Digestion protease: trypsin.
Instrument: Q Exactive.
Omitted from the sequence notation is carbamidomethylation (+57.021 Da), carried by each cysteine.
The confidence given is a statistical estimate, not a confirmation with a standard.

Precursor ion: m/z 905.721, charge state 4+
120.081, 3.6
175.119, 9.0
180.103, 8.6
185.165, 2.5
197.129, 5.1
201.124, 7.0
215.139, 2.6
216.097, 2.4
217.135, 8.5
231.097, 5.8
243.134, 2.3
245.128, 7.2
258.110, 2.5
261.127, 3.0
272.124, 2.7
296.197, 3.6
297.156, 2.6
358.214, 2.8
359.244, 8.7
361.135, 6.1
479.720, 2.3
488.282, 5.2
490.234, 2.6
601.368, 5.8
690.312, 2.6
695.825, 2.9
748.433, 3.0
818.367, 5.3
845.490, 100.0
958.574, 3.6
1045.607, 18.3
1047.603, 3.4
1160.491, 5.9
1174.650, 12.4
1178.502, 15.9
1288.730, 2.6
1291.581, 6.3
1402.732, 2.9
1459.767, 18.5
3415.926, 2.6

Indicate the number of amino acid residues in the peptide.
Residue count: 34.

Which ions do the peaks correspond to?
y1 +R	175.12
y3 +AI	359.24
y4 +E	488.28
y5 +I	601.37
y6 +F	748.43
y7 +P	845.49
y8 +L	958.57
y9 +S	1045.61
y10 +E	1174.65
b2 +IM[+15.9949]	261.13
b4 +QT	490.23
b6 +AE	690.31
b7 +Q	818.37
b11	1178.50
b12 +I	1291.58
b2-CH4SO	197.13
b11-H2O	1160.49
internal-TV	201.12
internal-IT	215.14
internal-GGT	216.10
internal-PF-CO	217.14
internal-TE	231.10
internal-EI	243.13
internal-PF	245.13
internal-EQ	258.11
internal-VGD	272.12
internal-LPF	358.21
internal-TGSD	361.14
imm(F)	120.08

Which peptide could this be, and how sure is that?
#1 IM[+15.9949]QTAEQTGSDIVITEIGGTVGDIESLPFIEAIR	99%

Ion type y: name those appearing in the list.
y1, y3, y4, y5, y6, y7, y8, y9 and y10.

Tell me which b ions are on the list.
b2, b4, b6, b7, b11 and b12.

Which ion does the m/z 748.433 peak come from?
Peak m/z 748.433 -> y6: the last 6 residues (FIEAIR), charge 1+.